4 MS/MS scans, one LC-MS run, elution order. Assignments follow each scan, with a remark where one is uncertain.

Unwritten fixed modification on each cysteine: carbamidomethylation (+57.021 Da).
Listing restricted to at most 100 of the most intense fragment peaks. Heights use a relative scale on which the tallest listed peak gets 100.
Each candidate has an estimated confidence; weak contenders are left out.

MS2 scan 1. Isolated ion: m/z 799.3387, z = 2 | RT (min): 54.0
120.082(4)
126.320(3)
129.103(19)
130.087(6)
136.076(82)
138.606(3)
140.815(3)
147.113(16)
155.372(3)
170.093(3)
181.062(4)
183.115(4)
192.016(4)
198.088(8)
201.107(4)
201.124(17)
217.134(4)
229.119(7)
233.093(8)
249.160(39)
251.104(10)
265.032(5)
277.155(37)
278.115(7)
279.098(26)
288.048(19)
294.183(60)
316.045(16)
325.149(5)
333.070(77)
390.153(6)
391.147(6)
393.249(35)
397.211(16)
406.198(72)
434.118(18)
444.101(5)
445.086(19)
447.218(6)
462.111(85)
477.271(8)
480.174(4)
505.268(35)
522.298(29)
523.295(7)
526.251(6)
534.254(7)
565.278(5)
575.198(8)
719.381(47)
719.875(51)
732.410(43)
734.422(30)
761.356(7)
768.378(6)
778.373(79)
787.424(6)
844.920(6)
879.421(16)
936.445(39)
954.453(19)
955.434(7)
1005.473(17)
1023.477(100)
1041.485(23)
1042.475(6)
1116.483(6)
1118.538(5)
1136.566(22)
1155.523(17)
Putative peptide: (carb)-Q(deam)CEISGTPFSNGEK, 70%; else (carb)-QCEISGTPFSNGEK with an M+1 precursor, 20%
Protein match: Zinc finger protein PLAGL2 (PLAGL2, Q9UPG8)
Residues: 41-54
Ions assigned (best match): [(1023.477, "y10"), (778.373, "y7"), (936.445, "y9"), (1136.566, "y11"), (129.103, "y1-H2O"), (1005.473, "y10-H2O"), (147.113, "y1"), (879.421, "y8"), (534.254, "y5"), (761.356, "y7-NH3"), (447.218, "y4"), (130.087, "y1-NH3"), (1118.538, "y11-H2O"), (120.082, "imm(F)")]

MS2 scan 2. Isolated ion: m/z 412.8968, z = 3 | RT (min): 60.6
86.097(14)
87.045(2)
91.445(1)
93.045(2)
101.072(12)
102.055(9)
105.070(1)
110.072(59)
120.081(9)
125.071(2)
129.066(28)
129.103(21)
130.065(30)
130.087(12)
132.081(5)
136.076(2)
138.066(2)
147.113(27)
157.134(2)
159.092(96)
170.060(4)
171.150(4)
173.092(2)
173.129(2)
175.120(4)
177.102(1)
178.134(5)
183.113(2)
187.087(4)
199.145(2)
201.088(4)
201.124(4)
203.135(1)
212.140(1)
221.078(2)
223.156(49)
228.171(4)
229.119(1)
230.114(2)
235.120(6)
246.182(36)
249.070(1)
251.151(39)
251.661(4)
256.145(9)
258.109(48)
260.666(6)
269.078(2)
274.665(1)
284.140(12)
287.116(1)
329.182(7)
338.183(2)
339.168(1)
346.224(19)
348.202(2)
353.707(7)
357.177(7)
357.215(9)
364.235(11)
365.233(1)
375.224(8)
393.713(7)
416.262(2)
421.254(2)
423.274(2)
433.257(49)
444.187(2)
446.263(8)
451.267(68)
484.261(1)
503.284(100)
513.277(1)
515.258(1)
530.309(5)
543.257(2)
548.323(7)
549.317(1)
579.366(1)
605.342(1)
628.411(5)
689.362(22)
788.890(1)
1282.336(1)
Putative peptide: HILSPWGAEVK, 99%
Mods: none
Matched intensity: 85%
Protein match: Poly [ADP-ribose] polymerase 1 (PARP1, P09874)
Residues: 476-486
Ions assigned: [(503.284, "y5"), (159.092, "imm(W)"), (451.267, "b4"), (110.072, "imm(H)"), (433.257, "b4-H2O"), (223.156, "a2"), (258.109, "int. GAE"), (251.151, "b2"), (246.182, "y2"), (129.066, "int. GA"), (147.113, "y1"), (689.362, "y6"), (129.103, "y1-H2O"), (346.224, "b3-H2O"), (86.097, "imm(L/I)"), (284.140, "int. PW"), (101.072, "int. GA-CO"), (130.087, "y1-NH3"), (364.235, "b3"), (256.145, "int. PW-CO"), (102.055, "imm(E)"), (357.215, "y3-H2O"), (446.263, "y4"), (375.224, "y3"), (548.323, "b5"), (357.177, "int. GAEV"), (393.713, "y7^2+"), (530.309, "b5-H2O"), (228.171, "y2-H2O"), (201.088, "int. AE"), (201.124, "int. LS"), (444.187, "int. WGAE"), (173.129, "int. LS-CO"), (183.113, "int. LS-H2O"), (173.092, "int. AE-CO"), (423.274, "a4"), (229.119, "int. EV"), (274.665, "b5^2+")]

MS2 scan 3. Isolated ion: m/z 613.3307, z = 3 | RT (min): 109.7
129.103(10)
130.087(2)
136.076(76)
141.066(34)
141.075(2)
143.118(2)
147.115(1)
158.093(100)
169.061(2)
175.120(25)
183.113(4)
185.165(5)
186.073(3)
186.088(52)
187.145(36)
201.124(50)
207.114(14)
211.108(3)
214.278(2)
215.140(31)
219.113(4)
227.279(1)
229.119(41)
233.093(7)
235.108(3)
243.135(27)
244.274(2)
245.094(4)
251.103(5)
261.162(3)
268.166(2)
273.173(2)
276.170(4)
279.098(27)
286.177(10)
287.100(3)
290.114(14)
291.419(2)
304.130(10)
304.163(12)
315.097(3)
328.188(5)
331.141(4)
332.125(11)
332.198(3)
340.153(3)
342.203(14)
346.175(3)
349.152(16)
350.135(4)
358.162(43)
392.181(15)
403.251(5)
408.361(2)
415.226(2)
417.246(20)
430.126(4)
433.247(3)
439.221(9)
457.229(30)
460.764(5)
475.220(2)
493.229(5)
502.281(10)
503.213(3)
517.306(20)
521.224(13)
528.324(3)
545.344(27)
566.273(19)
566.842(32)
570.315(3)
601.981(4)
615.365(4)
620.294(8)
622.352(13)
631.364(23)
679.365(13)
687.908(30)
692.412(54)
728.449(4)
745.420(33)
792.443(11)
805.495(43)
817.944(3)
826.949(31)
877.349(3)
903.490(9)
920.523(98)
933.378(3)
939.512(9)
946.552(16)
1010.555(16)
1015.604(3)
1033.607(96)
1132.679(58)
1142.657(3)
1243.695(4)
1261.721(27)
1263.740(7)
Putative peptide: NAYDLEVIDIFKIER, 99%
Mods: none
Matched intensity: 79%
Protein match: Poly [ADP-ribose] polymerase 1 (PARP1, P09874)
Residues: 827-841
Ions assigned: [(158.093, "a2"), (920.523, "y7"), (1033.607, "y8"), (136.076, "imm(Y)"), (1132.679, "y9"), (692.412, "y5"), (186.088, "b2"), (201.124, "int. DL-CO"), (358.162, "int. DLE"), (805.495, "y6"), (229.119, "int. DL"), (745.420, "y12^2+"), (566.842, "y9^2+"), (826.949, "y13^2+"), (215.140, "int. LE-CO"), (457.229, "int. DLEV"), (687.908, "y11^2+"), (545.344, "y4"), (1261.721, "y10"), (243.135, "int. LE"), (279.098, "int. YD"), (175.120, "y1"), (631.364, "y10^2+"), (517.306, "y8^2+"), (417.246, "y3"), (349.152, "b3"), (392.181, "int. YDL"), (207.114, "int. AY-CO"), (342.203, "int. LEV"), (622.352, "y10-H2O^2+"), (521.224, "int. YDLE"), (304.163, "y2"), (332.125, "b3-NH3"), (903.490, "y7-NH3"), (251.103, "int. YD-CO"), (460.764, "y7^2+"), (328.188, "int. VID"), (403.251, "y6^2+"), (276.170, "int. FK"), (350.135, "int. AYD"), (331.141, "b3-H2O"), (1243.695, "y10-H2O"), (235.108, "int. AY"), (1015.604, "y8-H2O"), (340.153, "int. DLE-H2O"), (261.162, "int. IF"), (817.944, "y13-H2O^2+"), (273.173, "y4^2+"), (169.061, "b2-NH3")]

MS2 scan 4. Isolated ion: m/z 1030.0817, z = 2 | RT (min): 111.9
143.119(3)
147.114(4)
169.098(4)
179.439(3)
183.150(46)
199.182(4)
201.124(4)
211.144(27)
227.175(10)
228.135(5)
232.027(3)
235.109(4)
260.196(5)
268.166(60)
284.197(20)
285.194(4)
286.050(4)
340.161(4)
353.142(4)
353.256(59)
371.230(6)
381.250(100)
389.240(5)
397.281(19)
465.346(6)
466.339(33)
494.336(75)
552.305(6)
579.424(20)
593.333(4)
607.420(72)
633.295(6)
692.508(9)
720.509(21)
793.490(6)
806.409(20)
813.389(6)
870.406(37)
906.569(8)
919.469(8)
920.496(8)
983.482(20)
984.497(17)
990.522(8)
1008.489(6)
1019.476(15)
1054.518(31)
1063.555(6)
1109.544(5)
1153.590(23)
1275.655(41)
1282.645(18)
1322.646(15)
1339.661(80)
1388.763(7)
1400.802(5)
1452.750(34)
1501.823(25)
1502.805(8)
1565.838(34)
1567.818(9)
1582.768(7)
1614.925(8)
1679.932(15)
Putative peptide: PIGLILLGEVALGNM(ox)YELK, 99%
Mods: oxidation on M15
Matched intensity: 84%
Protein match: Poly [ADP-ribose] polymerase 1 (PARP1, P09874)
Residues: 915-933
Ions assigned: [(381.250, "b4"), (1339.661, "y12"), (494.336, "b5"), (607.420, "b6"), (268.166, "b3"), (353.256, "a4"), (183.150, "a2"), (1275.655, "y12-CH4SO"), (870.406, "y7"), (1565.838, "y14"), (1452.750, "y13"), (466.339, "a5"), (1054.518, "y9"), (211.144, "b2"), (1501.823, "y14-CH4SO"), (1153.590, "y10"), (720.509, "b7"), (806.409, "y7-CH4SO"), (284.197, "int. IGL"), (579.424, "a6"), (983.482, "y8"), (397.281, "int. IGLI"), (1282.645, "y11"), (1322.646, "y12-NH3"), (227.175, "int. LI"), (692.508, "a7"), (906.569, "b9"), (1614.925, "y15-CH4SO"), (552.305, "y4"), (371.230, "y3-H2O"), (813.389, "y6"), (389.240, "y3"), (260.196, "y2"), (199.182, "int. LI-CO"), (147.114, "y1")]

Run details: The biological source of the sample is Homo sapiens. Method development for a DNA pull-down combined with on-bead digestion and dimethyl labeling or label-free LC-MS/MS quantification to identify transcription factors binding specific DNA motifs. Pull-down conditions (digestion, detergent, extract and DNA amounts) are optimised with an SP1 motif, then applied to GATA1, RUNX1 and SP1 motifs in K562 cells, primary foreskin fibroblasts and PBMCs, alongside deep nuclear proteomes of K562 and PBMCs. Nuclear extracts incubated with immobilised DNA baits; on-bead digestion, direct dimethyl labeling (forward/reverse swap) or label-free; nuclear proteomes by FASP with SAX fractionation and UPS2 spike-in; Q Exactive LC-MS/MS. Precursor fragmentation: HCD.